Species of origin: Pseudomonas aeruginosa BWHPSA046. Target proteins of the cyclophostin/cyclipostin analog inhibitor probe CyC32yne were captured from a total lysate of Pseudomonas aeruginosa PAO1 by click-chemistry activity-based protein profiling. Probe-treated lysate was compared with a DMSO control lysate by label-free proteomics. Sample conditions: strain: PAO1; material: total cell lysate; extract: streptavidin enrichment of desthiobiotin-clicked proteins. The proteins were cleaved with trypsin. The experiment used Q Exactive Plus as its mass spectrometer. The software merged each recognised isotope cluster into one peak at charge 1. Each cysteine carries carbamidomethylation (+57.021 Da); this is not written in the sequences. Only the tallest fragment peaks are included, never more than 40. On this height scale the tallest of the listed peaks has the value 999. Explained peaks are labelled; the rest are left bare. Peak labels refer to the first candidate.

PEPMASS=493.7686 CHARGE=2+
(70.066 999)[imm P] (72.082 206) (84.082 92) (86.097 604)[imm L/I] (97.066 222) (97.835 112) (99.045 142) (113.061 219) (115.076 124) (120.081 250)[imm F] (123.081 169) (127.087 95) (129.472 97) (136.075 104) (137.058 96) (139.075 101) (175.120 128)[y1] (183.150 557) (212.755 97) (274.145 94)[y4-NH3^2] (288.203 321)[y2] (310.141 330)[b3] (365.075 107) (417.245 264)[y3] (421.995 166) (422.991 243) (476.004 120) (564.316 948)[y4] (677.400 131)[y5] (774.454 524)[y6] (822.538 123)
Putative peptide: (pyro)-QTPLFELR
Reliability: confident
Elemental formula: C46H71N11O13; Matched intensity: 59%; Cleavages seen: 6 of 7; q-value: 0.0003; Precursor neutral mass: 985.523 Da; Order taken from the database: Q1-T2